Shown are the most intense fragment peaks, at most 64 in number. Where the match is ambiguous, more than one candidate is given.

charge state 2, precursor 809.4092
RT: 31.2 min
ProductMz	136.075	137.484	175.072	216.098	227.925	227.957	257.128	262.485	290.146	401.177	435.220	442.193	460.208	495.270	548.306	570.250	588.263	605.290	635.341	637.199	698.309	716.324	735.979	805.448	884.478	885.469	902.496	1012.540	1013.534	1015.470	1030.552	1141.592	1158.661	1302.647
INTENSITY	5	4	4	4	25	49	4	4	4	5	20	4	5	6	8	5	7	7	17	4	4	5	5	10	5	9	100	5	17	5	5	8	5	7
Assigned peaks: a2 at 175.072, int(SQ) at 216.098, int(GSQQ) at 401.177, y4 at 435.220, b5-H2O at 442.193, b5 at 460.208, y5 at 548.306, b6-H2O at 570.250, b6 at 588.263, y6 at 635.341, b7-H2O at 698.309, b7 at 716.324, y8 at 805.448, y9-H2O at 884.478, y9-NH3 at 885.469, y9 at 902.496, y10-H2O at 1012.540, y10-NH3 at 1013.534, y10 at 1030.552, y11-NH3 at 1141.592
Candidate: SDIGSQQPGLSLSNSK
How sure: high, 99%
Modified residues: none
Chemical formula: C66H112N20O27
Precursor error: +2.0 ppm
Share of listed intensity explained: 65%
Backbone bonds with an ion: 7 of 15
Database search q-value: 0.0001

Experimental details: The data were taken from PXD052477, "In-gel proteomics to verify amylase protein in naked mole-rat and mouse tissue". Organisms in this study: Mus musculus and Heterocephalus glaber. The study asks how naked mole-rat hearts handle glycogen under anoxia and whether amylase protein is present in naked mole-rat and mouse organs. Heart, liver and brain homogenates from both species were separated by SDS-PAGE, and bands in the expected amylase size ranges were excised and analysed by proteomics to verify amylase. Conditions of this sample: extract: in-gel tryptic digest. Digested with trypsin. Tandem mass spectra were obtained on Orbitrap Exploris 480 by means of HCD fragmentation.